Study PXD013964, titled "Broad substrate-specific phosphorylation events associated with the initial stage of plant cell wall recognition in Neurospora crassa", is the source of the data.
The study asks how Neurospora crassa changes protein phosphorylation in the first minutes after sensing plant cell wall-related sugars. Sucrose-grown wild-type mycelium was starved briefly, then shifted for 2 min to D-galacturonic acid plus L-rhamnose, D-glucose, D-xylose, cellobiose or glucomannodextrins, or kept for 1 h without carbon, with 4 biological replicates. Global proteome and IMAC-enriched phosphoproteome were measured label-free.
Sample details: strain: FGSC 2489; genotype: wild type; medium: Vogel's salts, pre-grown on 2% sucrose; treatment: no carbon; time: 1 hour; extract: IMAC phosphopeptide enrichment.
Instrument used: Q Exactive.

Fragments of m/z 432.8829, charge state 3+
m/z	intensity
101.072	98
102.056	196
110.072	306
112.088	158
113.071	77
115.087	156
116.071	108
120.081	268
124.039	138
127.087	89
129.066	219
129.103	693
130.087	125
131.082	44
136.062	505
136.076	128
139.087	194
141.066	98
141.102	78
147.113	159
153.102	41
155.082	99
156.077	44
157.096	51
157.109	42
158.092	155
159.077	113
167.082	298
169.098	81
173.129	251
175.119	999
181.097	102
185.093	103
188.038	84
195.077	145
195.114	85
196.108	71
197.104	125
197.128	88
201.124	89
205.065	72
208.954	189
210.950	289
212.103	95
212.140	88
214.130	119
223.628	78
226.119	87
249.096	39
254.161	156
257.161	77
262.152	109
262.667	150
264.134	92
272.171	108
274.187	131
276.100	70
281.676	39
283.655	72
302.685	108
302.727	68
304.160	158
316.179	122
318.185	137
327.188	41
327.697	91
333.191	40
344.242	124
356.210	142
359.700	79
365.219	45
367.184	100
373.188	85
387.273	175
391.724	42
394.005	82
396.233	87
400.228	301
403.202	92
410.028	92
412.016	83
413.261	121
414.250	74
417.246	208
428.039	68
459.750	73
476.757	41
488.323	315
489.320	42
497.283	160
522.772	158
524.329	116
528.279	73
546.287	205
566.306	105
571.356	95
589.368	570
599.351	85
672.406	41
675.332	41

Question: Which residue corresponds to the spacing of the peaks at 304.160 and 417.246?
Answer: Measured gap 113.086 versus residue mass 113.084: a match to leucine or isoleucine (L/I).

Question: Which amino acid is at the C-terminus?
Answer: The residue is arginine (R).

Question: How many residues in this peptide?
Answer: 10 residues long.

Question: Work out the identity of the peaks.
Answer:
y1 +R 175.12
y2 +E 304.16
y3 +I 417.25
y4 +E 546.29
y5 +E 675.33
b2 +GR 214.13
y1-H2O 157.11
y1-NH3 158.09
y4-H2O 528.28
b2-NH3 197.10
b4-H3PO4 396.23
b5-H3PO4 524.33
b5-H3PO4(2+) 262.67
b6-H3PO4(2+) 327.19
imm. E 102.06
imm. R-NH3 112.09

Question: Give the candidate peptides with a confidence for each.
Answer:
  GRLS(ph)KEEIER, secure, 99%

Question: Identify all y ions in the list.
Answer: y1, y2, y3, y4 and y5.

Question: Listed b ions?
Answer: b2.